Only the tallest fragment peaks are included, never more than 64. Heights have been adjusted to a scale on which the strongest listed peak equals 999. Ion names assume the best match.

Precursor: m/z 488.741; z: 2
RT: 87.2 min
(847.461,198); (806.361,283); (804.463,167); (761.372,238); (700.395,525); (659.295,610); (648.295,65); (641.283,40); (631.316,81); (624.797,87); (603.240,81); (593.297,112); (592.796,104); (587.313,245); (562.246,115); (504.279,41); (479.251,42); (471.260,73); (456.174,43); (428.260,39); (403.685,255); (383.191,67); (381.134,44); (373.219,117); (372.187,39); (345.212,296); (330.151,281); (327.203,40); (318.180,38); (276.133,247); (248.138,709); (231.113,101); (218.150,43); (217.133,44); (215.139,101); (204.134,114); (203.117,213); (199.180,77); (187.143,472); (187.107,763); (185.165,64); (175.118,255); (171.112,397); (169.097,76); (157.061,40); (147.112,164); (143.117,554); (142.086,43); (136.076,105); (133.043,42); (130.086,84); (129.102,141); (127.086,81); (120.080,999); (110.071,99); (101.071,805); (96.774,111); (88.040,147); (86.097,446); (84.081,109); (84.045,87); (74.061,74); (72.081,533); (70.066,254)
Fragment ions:
- immonium P, 70.066
- immonium V, 72.081
- immonium E-H2O, 84.045
- immonium K-NH3, 84.081
- immonium D, 88.040
- immonium F, 120.080
- y1-H2O, 129.102
- y1-NH3, 130.086
- a2, 143.117
- y1, 147.112
- b2, 171.112
- y2-NH3, 187.107
- y2, 204.134
- b3, 318.180
- y6++, 330.151
- y7++, 403.685
- y5, 562.246
- b6-NH3, 641.283
- y6, 659.295
- y7, 806.361
Sequence: AVFPNEDGK (confidence 0.98)
Modifications: none
Chemical formula: C43H65N11O15
Explained intensity: 46%
Cleavages seen: 5 of 8
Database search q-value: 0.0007
Precursor neutral mass: 975.467 Da

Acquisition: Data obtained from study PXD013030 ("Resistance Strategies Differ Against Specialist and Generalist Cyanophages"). Sample conditions: organism: Synechococcus; treatment: cyanophage infection. Digest: trypsin. The peptide ions were fragmented by HCD; the mass spectrometer was Q Exactive.